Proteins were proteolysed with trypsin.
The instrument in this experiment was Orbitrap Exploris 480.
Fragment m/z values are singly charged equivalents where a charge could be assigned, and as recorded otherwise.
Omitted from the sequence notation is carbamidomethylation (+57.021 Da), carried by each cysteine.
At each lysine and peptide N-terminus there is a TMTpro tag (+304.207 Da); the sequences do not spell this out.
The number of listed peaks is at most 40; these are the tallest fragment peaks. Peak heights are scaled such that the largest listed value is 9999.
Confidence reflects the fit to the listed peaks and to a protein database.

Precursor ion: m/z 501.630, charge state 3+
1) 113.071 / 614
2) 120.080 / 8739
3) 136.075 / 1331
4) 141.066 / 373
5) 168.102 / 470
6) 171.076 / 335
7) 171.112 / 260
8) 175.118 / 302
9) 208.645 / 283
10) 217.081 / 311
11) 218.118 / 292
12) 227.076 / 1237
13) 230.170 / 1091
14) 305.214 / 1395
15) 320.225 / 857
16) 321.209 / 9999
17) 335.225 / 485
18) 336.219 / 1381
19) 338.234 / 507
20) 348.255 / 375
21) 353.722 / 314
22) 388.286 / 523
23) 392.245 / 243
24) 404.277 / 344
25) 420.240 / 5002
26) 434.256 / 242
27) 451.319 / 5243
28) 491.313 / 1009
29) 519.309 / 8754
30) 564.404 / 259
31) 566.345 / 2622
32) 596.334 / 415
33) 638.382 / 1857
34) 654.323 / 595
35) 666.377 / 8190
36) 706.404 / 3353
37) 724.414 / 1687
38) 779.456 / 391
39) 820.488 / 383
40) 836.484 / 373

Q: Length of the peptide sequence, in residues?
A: Peptide length = 8 residues.

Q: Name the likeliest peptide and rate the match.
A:
  DVFLGTDK	99%

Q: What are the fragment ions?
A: 120.080 (Imm-F); 171.112 (LG internal); 217.081 (TD internal); 305.214 (intact tag); 392.245 (a1); 420.240 (b1); 451.319 (y1); 491.313 (a2); 519.309 (b2); 566.345 (y2); 638.382 (a3); 666.377 (b3); 706.404 (y4-H2O); 724.414 (y4); 779.456 (b4); 836.484 (b5)

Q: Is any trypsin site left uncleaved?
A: No.